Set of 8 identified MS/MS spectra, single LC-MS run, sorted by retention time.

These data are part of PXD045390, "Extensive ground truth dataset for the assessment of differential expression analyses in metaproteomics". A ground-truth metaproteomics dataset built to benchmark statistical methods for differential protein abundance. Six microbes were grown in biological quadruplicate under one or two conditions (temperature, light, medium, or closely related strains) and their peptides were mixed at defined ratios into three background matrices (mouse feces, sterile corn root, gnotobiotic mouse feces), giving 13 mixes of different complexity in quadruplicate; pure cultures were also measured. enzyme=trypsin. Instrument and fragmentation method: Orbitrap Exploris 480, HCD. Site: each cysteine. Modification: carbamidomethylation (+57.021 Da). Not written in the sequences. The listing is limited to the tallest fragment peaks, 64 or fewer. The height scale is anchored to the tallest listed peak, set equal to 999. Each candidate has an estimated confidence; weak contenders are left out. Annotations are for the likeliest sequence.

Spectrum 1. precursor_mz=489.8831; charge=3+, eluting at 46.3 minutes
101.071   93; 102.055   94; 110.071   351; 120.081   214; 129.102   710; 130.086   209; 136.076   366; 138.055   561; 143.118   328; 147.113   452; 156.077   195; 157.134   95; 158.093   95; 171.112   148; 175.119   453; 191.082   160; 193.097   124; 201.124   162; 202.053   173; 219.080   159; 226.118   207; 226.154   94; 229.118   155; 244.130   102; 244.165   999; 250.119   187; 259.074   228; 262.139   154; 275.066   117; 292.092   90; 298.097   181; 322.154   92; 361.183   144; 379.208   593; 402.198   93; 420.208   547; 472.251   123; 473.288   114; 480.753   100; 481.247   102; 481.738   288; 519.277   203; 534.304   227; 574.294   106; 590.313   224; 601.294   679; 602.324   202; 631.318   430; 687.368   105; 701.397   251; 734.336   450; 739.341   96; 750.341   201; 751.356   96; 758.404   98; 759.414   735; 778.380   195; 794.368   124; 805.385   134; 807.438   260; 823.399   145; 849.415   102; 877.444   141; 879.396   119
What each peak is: {"y1 +K": 147.113, "y2 +D": 262.139, "y4 +GT": 420.208, "y5 +V": 519.277, "y6 +A": 590.313, "y8 +GM(ox)": 794.368, "y1-H2O": 129.102, "y1-NH3": 130.086, "y2-H2O": 244.130, "y4-H2O": 402.198, "a2": 250.119, "H immonium": 110.071, "Y immonium": 136.076}
Peptide matches:
1. NYCHVGM(ox)AVGTDK (0.99)
Likely also present: RSELDFGR, 2+, precursor 490.25. Ions: y1 175.119, y3 379.208, b5 601.294, b7 805.385, y7 823.399

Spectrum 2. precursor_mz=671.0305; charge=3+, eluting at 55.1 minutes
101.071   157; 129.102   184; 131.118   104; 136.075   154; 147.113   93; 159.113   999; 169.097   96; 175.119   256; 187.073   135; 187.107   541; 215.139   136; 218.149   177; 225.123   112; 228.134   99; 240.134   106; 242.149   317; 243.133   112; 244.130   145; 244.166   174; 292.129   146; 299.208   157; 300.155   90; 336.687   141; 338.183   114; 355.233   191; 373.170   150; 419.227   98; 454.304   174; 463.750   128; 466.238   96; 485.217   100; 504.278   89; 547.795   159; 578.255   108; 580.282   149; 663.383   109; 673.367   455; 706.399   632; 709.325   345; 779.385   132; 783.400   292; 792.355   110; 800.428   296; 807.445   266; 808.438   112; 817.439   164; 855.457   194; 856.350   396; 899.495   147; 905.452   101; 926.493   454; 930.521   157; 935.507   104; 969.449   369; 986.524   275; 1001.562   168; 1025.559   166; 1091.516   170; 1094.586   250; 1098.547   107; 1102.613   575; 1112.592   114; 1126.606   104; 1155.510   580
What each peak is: {"y1 +K": 147.113, "y2 +A": 218.149, "y6": 504.278, "y8(2+) +PA": 336.687, "y9 +Q": 800.428, "y10 +V": 899.495, "y11 +S": 986.524, "b3 +KAV": 299.208, "b9": 855.457, "b10 +A": 926.493, "b10(2+)": 463.750, "b11 +V": 1025.559, "b12 +S": 1112.592, "y1-H2O": 129.102, "y6-NH3(2+)": 244.130, "y9-NH3": 783.400, "b9-H2O(2+)": 419.227, "b12-H2O": 1094.586, "b12-H2O(2+)": 547.795, "internal PAA": 240.134, "internal AAV": 242.149, "Q immonium": 101.071}
Peptide matches:
1. KAVPETASAAVSVQPAAASGAK (0.90)
Likely also present: SVGELM(ox)ENQYR, 2+, precursor 671.31. Ions: y1 175.119, b2 187.107, y2 338.183, b4 373.170, y3 466.238, y4 580.282, y5 709.325, y7 969.449, y9 1155.510

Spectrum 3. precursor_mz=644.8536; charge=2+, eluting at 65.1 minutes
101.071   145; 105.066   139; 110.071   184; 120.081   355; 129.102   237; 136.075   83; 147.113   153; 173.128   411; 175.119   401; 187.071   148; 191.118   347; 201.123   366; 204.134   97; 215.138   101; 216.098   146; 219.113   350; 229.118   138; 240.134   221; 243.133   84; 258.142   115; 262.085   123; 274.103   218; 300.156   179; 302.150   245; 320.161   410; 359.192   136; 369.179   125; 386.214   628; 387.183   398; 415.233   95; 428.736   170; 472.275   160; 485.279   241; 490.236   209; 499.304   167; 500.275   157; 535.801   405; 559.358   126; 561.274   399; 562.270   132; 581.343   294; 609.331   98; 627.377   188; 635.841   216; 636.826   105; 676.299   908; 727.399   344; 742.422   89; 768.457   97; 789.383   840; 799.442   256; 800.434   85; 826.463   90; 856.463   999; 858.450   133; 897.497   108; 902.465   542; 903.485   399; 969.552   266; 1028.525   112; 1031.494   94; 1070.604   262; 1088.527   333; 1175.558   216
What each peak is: {"y1 +R": 175.119, "y4 +PGG": 386.214, "y5 +L": 499.304, "y7 +DK": 742.422, "y8 +G": 799.442, "y9 +G": 856.463, "y9(2+)": 428.736, "y10 +L": 969.552, "y10(2+)": 485.279, "y11 +T": 1070.604, "y11(2+)": 535.801, "y12(2+) +F": 609.331, "b2 +AF": 219.113, "b3 +T": 320.161, "b9": 903.485, "b3-H2O": 302.150, "b4-H2O": 415.233, "a2": 191.118, "F immonium": 120.081}
Peptide matches:
1. AFTLGGDKLPGGR (0.99)

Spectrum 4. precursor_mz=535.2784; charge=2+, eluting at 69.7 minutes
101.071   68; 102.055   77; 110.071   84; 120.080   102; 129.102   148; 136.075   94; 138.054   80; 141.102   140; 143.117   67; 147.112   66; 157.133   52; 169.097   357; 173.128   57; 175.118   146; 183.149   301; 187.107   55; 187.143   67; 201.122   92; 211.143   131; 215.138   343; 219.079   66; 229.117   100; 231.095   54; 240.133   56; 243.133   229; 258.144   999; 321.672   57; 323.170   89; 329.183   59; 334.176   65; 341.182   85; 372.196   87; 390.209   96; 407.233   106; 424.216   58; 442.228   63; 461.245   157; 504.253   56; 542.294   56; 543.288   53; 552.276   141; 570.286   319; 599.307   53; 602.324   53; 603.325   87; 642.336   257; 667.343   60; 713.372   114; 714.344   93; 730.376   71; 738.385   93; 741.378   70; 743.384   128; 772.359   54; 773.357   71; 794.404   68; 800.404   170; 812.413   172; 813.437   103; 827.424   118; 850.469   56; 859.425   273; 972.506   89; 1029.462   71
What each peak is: {"y3 +PAA": 258.144, "y4 +A": 329.183, "y9": 730.376, "y10 +P": 827.424, "b2 +IE": 243.133, "b8": 741.378, "b9 +A": 812.413, "y3-H2O": 240.133, "b9-H2O": 794.404, "a2": 215.138, "internal PGSV": 341.182, "internal PGSVT": 442.228, "E immonium": 102.055}
Peptide matches:
1. IEPGSVTGAPAA (0.90)

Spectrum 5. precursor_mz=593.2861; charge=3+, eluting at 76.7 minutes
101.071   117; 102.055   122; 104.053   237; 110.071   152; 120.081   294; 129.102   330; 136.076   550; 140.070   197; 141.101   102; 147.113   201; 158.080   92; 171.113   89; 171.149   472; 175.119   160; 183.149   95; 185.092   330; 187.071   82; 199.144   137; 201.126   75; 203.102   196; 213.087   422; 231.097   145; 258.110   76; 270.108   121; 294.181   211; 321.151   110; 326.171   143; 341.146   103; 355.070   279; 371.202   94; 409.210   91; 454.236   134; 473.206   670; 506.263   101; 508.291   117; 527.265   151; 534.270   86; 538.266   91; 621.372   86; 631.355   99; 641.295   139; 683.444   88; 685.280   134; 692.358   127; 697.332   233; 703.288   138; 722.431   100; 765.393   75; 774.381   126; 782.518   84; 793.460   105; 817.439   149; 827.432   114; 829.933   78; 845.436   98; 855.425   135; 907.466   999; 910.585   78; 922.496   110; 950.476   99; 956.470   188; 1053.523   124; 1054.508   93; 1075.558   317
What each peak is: {"y1 +K": 147.113, "y3 +SH": 371.202, "y4 +Y": 534.270, "y5 +Y": 697.332, "y7 +PI": 907.466, "y7(2+)": 454.236, "y9 +PA": 1075.558, "y13(2+)": 774.381, "b2 +ET": 231.097, "b6": 703.288, "y1-H2O": 129.102, "b2-H2O": 213.087, "b6-H2O": 685.280, "a1": 102.055, "a2": 203.102, "internal PDL": 326.171, "internal PDLM(ox)": 473.206, "internal PDLM(ox)PA": 641.295, "M immonium": 104.053, "H immonium": 110.071, "Y immonium": 136.076}
Peptide matches:
1. ETPDLM(ox)PAPIYYSHK (0.99)
Likely also present: MPTYVSPDFK, 2+, precursor 592.79. Ions: y2 294.181, y3 409.210, y4 506.263, y6 692.358, y7 855.425, y8 956.470, y9 1053.523

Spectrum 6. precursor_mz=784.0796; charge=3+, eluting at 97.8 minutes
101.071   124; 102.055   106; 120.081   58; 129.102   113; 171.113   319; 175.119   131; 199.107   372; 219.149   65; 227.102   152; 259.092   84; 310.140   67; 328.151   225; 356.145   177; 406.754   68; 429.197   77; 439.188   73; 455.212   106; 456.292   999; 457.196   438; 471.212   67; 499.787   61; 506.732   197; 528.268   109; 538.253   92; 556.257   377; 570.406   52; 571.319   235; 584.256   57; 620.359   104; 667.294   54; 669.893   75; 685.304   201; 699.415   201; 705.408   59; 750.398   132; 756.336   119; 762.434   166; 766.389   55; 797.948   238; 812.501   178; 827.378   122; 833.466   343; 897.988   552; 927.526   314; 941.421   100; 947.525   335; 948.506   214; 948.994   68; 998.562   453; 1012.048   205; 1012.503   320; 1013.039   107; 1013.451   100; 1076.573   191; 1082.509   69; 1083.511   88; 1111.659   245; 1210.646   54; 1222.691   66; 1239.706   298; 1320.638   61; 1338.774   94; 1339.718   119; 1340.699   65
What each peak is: {"y1 +R": 175.119, "y4 +PIA": 456.292, "y5 +D": 571.319, "y6 +K": 699.415, "y7 +L": 812.501, "y7(2+)": 406.754, "y8 +D": 927.526, "y9 +A": 998.562, "y9(2+)": 499.787, "y11 +QL": 1239.706, "y11(2+)": 620.359, "y12 +V": 1338.774, "y12(2+)": 669.893, "y13(2+) +A": 705.408, "y14(2+) +N": 762.434, "y15(2+) +A": 797.948, "y16(2+) +A": 833.466, "y17(2+) +E": 897.988, "y18(2+) +V": 947.525, "y19(2+) +E": 1012.048, "y20(2+) +E": 1076.573, "y21(3+) +P": 750.398, "b2 +TP": 199.107, "b3 +E": 328.151, "b4 +E": 457.196, "b5 +V": 556.257, "b6 +E": 685.304, "b7 +A": 756.336, "b8 +A": 827.378, "b9 +N": 941.421, "y11-NH3": 1222.691, "b3-H2O": 310.140, "b4-H2O": 439.188, "b5-H2O": 538.253, "b6-H2O": 667.294, "a2": 171.113, "a4": 429.197, "a5": 528.268, "internal PE": 227.102, "internal EE": 259.092, "internal PEE": 356.145, "internal PEEV": 455.212, "internal PEEVE": 584.256, "Q immonium": 101.071, "E immonium": 102.055}
Peptide matches:
1. TPEEVEAANAVQLADLKDPIAR (0.99)

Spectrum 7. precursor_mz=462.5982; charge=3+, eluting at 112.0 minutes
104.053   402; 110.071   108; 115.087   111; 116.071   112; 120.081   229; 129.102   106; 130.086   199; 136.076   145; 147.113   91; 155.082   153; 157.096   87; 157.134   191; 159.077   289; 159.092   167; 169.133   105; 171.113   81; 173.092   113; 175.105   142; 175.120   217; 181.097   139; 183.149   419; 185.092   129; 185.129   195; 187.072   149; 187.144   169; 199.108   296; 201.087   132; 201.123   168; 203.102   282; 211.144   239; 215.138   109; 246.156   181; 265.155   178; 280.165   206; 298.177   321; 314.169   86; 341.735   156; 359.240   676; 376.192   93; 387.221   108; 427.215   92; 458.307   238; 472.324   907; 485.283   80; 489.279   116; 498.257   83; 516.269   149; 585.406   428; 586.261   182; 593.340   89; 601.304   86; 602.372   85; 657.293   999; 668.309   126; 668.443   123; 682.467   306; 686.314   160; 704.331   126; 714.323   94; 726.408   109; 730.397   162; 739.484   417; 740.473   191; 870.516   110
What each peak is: {"y1 +R": 175.120, "y2 +A": 246.156, "y3 +L": 359.240, "y4 +L": 472.324, "y5 +L": 585.406, "y6 +P": 682.467, "y6(2+)": 341.735, "y7 +G": 739.484, "y8 +M": 870.516, "b2 +TT": 203.102, "b4 +IA": 387.221, "b5 +E": 516.269, "b7 +MG": 704.331, "b2-H2O": 185.092, "b3-H2O": 298.177, "b5-H2O": 498.257, "b7-H2O": 686.314, "a2": 175.105, "internal GP": 155.082, "internal IA-CO": 157.134, "internal AE-CO": 173.092, "internal PL-CO": 183.149, "internal IA": 185.129, "internal TI-CO": 187.144, "internal AE": 201.087, "internal PL": 211.144, "internal TI": 215.138, "internal IAE": 314.169, "M immonium": 104.053}
Peptide matches:
1. TTIAEMGPLLLAR (0.99)

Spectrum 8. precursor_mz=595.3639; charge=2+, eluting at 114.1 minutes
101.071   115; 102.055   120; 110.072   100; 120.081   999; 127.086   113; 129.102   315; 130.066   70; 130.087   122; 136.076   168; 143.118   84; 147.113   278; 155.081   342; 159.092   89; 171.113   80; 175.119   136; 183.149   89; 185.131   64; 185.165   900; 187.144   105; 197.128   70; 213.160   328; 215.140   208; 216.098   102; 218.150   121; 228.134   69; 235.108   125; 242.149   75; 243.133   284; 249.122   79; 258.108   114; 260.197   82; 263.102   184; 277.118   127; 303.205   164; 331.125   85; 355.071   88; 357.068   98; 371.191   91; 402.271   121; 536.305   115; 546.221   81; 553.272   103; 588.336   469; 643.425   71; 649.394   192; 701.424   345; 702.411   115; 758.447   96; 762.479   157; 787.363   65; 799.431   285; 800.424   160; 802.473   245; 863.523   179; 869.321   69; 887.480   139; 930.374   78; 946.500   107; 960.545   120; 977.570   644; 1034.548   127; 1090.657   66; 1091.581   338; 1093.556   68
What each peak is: {"y1 +K": 147.113, "y2 +L": 260.197, "y4 +FE": 536.305, "y5 +L": 649.394, "y6 +L": 762.479, "y7 +T": 863.523, "y8 +N": 977.570, "y9 +L": 1090.657, "b2 +VL": 213.160, "y1-H2O": 129.102, "y1-NH3": 130.087, "y8-NH3": 960.545, "a2": 185.165, "E immonium": 102.055, "F immonium": 120.081}
Peptide matches:
1. VLNTLLFELK (0.99)
Likely also present: FDFEESNLTLGEAIAK, 3+, precursor 595.29. Ions: y2 218.150, b2 263.102, y4 402.271, y6 588.336, y7 701.424, y8 802.473